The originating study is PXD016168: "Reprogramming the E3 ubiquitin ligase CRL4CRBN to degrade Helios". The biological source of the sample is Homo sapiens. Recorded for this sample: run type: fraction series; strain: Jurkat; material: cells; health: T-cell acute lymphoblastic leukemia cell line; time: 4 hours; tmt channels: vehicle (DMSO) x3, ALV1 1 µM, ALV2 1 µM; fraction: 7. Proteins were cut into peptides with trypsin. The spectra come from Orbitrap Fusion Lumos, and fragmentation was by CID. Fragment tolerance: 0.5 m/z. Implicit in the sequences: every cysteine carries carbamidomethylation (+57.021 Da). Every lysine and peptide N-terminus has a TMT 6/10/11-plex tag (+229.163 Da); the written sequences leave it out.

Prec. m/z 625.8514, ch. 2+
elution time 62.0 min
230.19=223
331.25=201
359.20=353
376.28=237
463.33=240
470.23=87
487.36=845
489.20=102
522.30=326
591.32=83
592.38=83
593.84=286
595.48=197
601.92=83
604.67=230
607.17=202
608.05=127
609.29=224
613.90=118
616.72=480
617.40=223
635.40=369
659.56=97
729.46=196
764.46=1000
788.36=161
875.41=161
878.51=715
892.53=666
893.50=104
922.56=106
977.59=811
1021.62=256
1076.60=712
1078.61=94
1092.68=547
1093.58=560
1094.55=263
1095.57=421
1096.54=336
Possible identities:
1. EYIENVVR, probability 99%
Mods: only the fixed ones | Precursor error: +1.0 ppm | Bond coverage: 7 of 7 | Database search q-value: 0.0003 | Source protein: Sterile alpha motif domain-containing protein 9 (SAMD9, Q5K651) | Residues: 895-902 | Taxon: Homo sapiens | Precursor neutral mass: 1249.688 Da | Order taken from the database: none
Marked peaks:
230.19=223 [unknown]
331.25=201 [a1]
359.20=353 [b1]
376.28=237 [unknown]
463.33=240 [unknown]
470.23=87 [y4-NH3]
487.36=845 [y4]
489.20=102 [unknown]
522.30=326 [b2]
591.32=83 [unknown]
592.38=83 [unknown]
593.84=286 [unknown]
595.48=197 [unknown]
601.92=83 [unknown]
604.67=230 [unknown]
607.17=202 [unknown]
608.05=127 [unknown]
609.29=224 [unknown]
613.90=118 [unknown]
616.72=480 [precursor-H2O²⁺]
617.40=223 [unknown]
635.40=369 [b3]
659.56=97 [unknown]
729.46=196 [y6]
764.46=1000 [b4]
788.36=161 [unknown]
875.41=161 [unknown]
878.51=715 [b5]
892.53=666 [y7]
893.50=104 [y7 isotope]
922.56=106 [unknown]
977.59=811 [b6]
1021.62=256 [unknown]
1076.60=712 [b7]
1078.61=94 [unknown]
1092.68=547 [unknown]
1093.58=560 [unknown]
1094.55=263 [unknown]
1095.57=421 [unknown]
1096.54=336 [unknown]